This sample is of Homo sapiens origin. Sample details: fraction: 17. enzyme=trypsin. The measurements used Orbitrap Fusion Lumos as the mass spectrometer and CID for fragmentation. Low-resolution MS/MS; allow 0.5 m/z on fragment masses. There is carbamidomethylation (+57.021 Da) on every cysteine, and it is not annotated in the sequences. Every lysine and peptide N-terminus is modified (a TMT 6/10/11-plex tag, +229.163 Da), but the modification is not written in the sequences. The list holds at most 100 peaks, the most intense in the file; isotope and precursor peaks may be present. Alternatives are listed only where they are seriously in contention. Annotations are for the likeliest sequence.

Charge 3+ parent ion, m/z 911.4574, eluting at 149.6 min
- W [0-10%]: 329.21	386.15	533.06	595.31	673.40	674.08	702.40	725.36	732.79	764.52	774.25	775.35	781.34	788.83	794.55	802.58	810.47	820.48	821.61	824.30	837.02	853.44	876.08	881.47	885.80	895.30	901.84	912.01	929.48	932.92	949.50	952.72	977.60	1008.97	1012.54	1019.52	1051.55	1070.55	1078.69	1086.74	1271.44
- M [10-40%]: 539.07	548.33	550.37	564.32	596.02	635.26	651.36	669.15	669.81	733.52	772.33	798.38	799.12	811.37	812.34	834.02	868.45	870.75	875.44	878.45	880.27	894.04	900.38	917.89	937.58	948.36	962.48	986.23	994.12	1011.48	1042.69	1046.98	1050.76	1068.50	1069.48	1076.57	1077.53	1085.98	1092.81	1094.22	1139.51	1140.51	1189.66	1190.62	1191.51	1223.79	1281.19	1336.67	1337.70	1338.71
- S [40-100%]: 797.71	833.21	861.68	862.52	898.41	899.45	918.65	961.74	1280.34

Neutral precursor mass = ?
2731.350 Da, obtained as 3 × (m/z − 1.00728).

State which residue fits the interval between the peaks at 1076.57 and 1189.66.
The match is leucine or isoleucine (L/I): gap 113.09, residue mass 113.08.

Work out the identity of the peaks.
797.71 is b11++, 898.41 is y7, 861.68 is b13++, 833.21 is b12++, 961.74 is b15++, 811.37 is y6, 1068.50 is y9, 812.34 is y6 isotope, 651.36 is y5, 1336.67 is b9, 1189.66 is b8, 917.89 is b14++, 1140.51 is b18-H2O++, 1011.48 is y8, 550.37 is y4, 1139.51 is y10, 1076.57 is b7, 772.33 is y13++, 635.26 is y11++, 820.48 is b5, 1012.54 is y8 isotope, 329.21 is b1, 673.40 is b4, 732.79 is b10++

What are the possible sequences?
1) VSEQFQQLFQEAGISCTDFIR, 0.99